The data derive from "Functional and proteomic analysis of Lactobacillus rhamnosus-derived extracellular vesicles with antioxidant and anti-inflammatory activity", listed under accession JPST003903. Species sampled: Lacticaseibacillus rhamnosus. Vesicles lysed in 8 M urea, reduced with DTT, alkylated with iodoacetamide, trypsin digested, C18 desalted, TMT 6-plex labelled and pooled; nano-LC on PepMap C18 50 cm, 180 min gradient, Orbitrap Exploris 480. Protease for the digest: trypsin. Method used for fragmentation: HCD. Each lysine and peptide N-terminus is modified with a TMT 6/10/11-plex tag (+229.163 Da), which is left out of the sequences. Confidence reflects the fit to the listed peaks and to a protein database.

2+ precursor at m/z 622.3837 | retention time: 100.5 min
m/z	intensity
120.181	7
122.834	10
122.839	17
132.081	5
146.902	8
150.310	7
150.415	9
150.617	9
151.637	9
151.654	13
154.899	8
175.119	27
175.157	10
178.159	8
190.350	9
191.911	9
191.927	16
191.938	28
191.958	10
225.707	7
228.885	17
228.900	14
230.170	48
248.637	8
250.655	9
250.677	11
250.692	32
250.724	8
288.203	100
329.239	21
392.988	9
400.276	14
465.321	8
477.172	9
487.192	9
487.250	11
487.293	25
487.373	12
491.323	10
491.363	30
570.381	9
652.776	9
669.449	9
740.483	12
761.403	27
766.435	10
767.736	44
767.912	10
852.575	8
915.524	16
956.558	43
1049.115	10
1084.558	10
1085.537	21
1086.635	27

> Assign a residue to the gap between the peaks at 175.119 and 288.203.
A residue mass of 113.084, that of leucine or isoleucine (L/I), matches the observed gap of 113.084.

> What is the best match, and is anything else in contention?
VALGVATDLR - 99%

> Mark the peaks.
175.119 y1 | 230.170 cleaved tag | 288.203 y2 | 329.239 b1 | 400.276 b2 | 487.250 y4-17 | 570.381 b4 | 669.449 b5 | 740.483 b6 | 915.524 y9 | 956.558 b8

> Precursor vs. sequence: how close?
The m/z should be 622.3822 in theory, so the error is +2.4 ppm.